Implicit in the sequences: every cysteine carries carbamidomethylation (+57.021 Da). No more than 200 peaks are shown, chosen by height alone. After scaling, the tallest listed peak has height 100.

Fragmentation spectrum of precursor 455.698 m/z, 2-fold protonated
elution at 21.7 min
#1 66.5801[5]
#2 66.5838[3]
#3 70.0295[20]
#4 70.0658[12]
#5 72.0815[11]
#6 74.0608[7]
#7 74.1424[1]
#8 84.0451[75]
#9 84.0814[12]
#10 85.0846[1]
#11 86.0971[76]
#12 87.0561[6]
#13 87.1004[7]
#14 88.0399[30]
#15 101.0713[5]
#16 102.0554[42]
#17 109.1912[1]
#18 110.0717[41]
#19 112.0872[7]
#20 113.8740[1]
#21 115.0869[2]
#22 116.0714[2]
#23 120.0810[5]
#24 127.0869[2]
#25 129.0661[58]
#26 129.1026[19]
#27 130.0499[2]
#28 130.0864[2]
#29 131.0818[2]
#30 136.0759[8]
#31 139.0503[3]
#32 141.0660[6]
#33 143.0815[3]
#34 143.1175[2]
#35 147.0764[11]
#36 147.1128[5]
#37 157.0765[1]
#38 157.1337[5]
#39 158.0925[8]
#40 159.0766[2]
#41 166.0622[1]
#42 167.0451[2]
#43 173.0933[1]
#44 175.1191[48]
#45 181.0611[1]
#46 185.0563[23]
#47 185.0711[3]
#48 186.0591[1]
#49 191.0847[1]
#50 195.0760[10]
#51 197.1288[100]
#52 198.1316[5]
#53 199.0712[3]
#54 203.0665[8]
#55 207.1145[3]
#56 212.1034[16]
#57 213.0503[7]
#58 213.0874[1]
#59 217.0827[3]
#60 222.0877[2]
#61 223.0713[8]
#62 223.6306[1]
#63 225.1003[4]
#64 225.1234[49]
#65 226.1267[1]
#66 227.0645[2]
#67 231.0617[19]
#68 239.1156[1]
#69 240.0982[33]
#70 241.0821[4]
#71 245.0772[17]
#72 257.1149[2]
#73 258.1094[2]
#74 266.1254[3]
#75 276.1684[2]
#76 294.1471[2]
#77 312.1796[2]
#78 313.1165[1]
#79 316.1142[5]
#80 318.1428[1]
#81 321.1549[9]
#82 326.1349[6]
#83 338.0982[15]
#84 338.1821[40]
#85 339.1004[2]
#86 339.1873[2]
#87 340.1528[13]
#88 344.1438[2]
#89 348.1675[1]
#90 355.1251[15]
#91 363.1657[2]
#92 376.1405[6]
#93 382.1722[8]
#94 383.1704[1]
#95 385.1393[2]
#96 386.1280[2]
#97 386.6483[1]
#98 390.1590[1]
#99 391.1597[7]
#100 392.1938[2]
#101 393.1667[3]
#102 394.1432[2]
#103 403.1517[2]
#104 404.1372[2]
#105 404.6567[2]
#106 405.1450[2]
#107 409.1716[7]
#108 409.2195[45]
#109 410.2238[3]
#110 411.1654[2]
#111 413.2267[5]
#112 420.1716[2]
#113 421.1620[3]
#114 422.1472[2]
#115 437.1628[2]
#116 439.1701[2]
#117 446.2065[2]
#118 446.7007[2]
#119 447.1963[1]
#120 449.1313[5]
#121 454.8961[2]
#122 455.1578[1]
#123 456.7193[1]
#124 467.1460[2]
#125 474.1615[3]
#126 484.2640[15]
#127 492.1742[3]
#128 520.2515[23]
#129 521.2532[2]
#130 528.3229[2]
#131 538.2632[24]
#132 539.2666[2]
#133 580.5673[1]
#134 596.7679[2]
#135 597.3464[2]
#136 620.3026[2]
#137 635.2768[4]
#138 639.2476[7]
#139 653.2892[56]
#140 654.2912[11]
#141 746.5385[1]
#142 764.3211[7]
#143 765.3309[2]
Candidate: EQDEAYR, very strong, 99%
Molecular formula: C37H55N11O16
Matched intensity: 40%
Peak labels:
m/z 84.0451: imm(E-H2O)
m/z 653.2892: y5
m/z 175.1191: y1
m/z 409.2195: y3
m/z 102.0554: a1
m/z 338.1821: y2
m/z 240.0982: b2-H2O
m/z 88.0399: imm(D)
m/z 538.2632: y4
m/z 520.2515: y4-H2O
m/z 355.1251: b3-H2O
m/z 654.2912: y5 iso1
m/z 321.1549: y2-NH3
m/z 136.0759: imm(Y)
m/z 382.1722: y6-H2O²⁺
m/z 158.0925: y1-NH3
m/z 764.3211: y6-NH3
m/z 112.0872: imm(R-NH3)
m/z 316.1142: int. DEA
m/z 101.0713: imm(Q)
m/z 241.0821: b2-NH3
m/z 635.2768: y5-H2O
m/z 410.2238: y3 iso1
m/z 539.2666: y4 iso1
m/z 339.1873: y2 iso1
m/z 392.1938: y3-NH3
m/z 258.1094: b2
m/z 765.3309: y6-NH3 iso1
m/z 521.2532: y4-H2O iso1
m/z 318.1428: y5-H2O²⁺

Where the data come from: Taxonomy: Mus musculus. Recorded for this sample: strain: Pkd1 flox/flox; Pax8rtTA; TetOCre; material: primary kidney cell culture; extract: anti-Anks3 immunoprecipitate, 75 kDa gel band. Proteins were subjected to digestion with trypsin. Acquisition was done on Q Exactive Plus.